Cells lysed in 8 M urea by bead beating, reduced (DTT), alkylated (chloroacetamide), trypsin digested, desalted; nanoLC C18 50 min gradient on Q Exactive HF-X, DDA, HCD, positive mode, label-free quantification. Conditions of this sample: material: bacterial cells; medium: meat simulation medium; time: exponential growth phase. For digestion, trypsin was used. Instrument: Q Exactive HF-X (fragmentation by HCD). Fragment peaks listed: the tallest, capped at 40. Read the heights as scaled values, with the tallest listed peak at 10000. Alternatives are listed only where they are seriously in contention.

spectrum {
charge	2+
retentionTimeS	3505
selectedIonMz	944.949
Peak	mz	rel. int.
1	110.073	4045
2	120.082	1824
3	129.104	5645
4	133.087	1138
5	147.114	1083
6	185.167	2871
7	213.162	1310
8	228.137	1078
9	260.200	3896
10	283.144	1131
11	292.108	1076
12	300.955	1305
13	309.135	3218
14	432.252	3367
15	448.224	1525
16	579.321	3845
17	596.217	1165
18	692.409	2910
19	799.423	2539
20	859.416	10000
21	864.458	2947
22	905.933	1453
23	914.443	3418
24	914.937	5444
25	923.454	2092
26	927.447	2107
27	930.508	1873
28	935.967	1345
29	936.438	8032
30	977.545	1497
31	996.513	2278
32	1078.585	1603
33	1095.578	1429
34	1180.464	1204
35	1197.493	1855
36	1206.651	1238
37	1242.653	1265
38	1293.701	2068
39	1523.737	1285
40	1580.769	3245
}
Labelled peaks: {"260.200": "y2 +KL", "432.252": "y4 +GD", "579.321": "y5 +F", "692.409": "y6 +I", "864.458": "y8 +GD", "977.545": "y9 +L", "1078.585": "y10 +T", "1206.651": "y12 +GA", "1523.737": "y15 +DDS", "1580.769": "y16 +G", "859.416": "y17++ +H", "309.135": "b2 +[Carbamyl]-QH", "596.217": "b5 +GDD", "1197.493": "b12", "292.108": "b2-NH3", "1180.464": "b12-NH3", "936.438": "precursor-NH3++", "448.224": "FGDK internal", "110.073": "H immonium", "120.082": "F immonium"}
Candidate: [Carbamyl]-QHGDDSGATLGDIFGDKL (about even, 50%)